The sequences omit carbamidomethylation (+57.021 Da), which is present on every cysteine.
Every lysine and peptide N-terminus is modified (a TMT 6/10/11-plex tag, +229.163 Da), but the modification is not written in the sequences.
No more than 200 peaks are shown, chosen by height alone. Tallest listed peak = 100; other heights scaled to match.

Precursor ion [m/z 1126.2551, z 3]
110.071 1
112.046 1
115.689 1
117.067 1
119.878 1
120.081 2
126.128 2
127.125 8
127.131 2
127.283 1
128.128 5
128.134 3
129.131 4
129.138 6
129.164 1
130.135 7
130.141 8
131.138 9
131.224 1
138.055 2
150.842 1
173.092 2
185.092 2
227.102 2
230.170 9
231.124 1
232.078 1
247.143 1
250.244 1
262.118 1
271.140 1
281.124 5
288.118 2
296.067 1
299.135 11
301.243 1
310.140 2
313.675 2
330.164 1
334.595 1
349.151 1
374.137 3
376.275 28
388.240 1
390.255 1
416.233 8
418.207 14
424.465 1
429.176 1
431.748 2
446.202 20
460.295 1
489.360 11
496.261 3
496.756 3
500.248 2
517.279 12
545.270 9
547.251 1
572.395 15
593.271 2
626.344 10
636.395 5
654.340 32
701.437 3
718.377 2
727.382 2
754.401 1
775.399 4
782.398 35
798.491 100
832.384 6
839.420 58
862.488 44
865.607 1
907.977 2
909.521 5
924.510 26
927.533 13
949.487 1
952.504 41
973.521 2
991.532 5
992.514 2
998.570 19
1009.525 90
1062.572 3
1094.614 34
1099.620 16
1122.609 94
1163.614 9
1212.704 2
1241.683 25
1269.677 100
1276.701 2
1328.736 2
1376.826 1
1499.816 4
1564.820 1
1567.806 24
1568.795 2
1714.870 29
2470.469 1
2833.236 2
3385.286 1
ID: GETHQGIGLFPSNFVTADLTAEPEM[Oxidation]IK, near certain
Modified residues: oxidation on M25; Explained intensity: 94%; Backbone bonds with an ion: 20 of 26; From protein: Signal transducing adapter molecule 1 (STAM, Q92783); Position in protein: 250-276; Taxon: Homo sapiens; Measured neutral mass: 3375.743 Da; Order taken from the database: G1-E2, P11-S12, V15-D18, P23-E24
Fragment matches: 110.07: imm(H), 120.08: imm(F), 126.13: reporter, 127.13: reporter, 127.13: reporter, 128.13: reporter, 128.13: reporter, 129.13: reporter, 129.14: reporter, 130.14: reporter, 130.14: reporter, 131.14: reporter, 173.09: TA internal, 185.09: PS internal, 227.10: EP internal, 230.17: intact tag, 247.14: FV internal, 262.12: NF internal, 281.12: PSN-H2O internal, 288.12: TAD internal, 299.14: PSN internal, 330.16: DLT internal, 349.15: SNF internal, 374.14: PEM[Oxidation] internal, 376.28: y1, 388.24: a2, 416.23: b2, 431.75: y5^2, 446.20: FPSN internal, 489.36: y2, 496.76: b8-NH3^2, 517.28: b3, 545.27: PSNFV internal, 572.40: y3-CH4SO, 626.34: a4, 636.40: y3, 654.34: b4, 701.44: y4-CH4SO, 718.38: b12-H2O^2, 727.38: b12^2, 754.40: a5, 775.40: b13-H2O^2, 782.40: b5, 798.49: y5-CH4SO, 839.42: b6, 862.49: y5, 924.51: a7, 927.53: y6-CH4SO, 949.49: b16-NH3^2, 952.50: b7, 973.52: y6-H2O, 991.53: y6, 998.57: y7-CH4SO, 1009.53: b8, 1062.57: y7, 1094.61: a9, 1099.62: y8-CH4SO, 1122.61: b9, 1163.61: y8, 1212.70: y9-CH4SO, 1241.68: a10, 1269.68: b10, 1276.70: y9, 1499.82: y12-CH4SO, 1567.81: b13, 1714.87: b14

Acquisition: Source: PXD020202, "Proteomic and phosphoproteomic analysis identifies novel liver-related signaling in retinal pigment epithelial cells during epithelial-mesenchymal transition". Derived from Homo sapiens. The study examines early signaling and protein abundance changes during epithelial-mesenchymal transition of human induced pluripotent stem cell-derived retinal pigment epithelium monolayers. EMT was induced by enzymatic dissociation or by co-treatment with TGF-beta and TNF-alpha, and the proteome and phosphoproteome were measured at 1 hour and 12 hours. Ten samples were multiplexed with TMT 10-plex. Sample details: strain: hiPSC-derived retinal pigment epithelium (from IMR-90 fibroblast iPSCs); material: cells. Digestion enzyme: trypsin. Data acquired on Q Exactive. Fragment m/z values are singly charged equivalents where a charge could be assigned, and as recorded otherwise.